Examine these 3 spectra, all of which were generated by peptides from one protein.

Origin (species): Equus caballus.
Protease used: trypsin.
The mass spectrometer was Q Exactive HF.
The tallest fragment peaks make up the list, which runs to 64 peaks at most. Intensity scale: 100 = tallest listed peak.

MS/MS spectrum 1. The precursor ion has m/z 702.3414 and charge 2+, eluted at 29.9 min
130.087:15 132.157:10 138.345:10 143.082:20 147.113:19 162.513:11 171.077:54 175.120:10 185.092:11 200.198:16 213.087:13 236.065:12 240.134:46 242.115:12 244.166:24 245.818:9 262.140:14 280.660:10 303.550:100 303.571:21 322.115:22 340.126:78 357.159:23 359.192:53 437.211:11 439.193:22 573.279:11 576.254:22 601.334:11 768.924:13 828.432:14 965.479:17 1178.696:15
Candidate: SDHVHPVC[Carbamidomethyl]LPDK (very high, 99%)
Explained peaks: 147.113 = y1 +K, 262.140 = y2 +D, 359.192 = y3 +P, 828.432 = y7, 965.479 = y8 +H, 340.126 = b3 +SDH, 439.193 = b4 +V, 576.254 = b5 +H, 130.087 = y1-NH3, 322.115 = b3-H2O, 357.159 = internal-PVC[Carbamidomethyl]

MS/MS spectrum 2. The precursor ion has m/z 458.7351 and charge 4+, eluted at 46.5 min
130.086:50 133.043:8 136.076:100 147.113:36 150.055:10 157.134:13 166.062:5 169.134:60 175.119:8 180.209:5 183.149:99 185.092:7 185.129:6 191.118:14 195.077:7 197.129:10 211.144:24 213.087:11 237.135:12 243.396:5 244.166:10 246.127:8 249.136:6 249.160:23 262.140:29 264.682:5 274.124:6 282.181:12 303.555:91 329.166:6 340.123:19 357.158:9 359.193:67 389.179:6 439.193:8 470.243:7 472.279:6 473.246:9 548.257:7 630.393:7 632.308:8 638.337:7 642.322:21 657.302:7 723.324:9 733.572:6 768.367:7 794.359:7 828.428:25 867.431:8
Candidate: PIAFSDHVHPVC[Carbamidomethyl]LPDK (very high, 99%)
Explained peaks: 147.113 = y1 +K, 262.140 = y2 +D, 359.193 = y3 +P, 472.279 = y4 +L, 632.308 = y5 +C[Carbamidomethyl], 828.428 = y7 +PV, 211.144 = b2 +PI, 282.181 = b3 +A, 768.367 = b7, 867.431 = b8 +V, 130.086 = y1-NH3, 183.149 = a2, 340.123 = internal-SDH, 357.158 = internal-PVC[Carbamidomethyl], 439.193 = internal-SDHV, 470.243 = internal-PVC[Carbamidomethyl]L, 133.043 = immonium C(cam)

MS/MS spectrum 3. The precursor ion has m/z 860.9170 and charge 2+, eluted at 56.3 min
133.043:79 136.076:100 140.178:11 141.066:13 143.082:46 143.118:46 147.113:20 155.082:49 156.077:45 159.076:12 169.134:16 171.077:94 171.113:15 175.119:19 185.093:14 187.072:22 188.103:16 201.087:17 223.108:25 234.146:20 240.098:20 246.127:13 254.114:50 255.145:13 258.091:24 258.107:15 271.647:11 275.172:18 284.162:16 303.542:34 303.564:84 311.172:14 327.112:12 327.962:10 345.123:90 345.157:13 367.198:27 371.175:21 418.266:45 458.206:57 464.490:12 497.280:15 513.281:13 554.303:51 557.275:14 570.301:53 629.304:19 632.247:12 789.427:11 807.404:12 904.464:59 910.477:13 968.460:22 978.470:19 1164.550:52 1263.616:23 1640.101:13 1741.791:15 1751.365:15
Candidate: SPC[Carbamidomethyl]LVWASSDAEALSK (very high, 99%)
Explained peaks: 147.113 = y1 +K, 234.146 = y2 +S, 418.266 = y4 +AL, 978.470 = y10, 1164.550 = y11 +W, 1263.616 = y12 +V, 185.093 = b2 +SP, 345.123 = b3 +C[Carbamidomethyl], 458.206 = b4 +L, 557.275 = b5 +V, 327.112 = b3-H2O, 345.157 = internal-WAS, 371.175 = internal-PC[Carbamidomethyl]L, 133.043 = immonium C(cam)

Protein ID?
Prothrombin (F2, F7BFJ1).

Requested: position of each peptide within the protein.
SPCLVWASSDAEALSK (232-247), PIAFSDHVHPVCLPDK (471-486), SDHVHPVCLPDK (475-486).

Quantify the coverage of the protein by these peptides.
Of the 622 residues in the protein, the peptides cover 32, or 5%.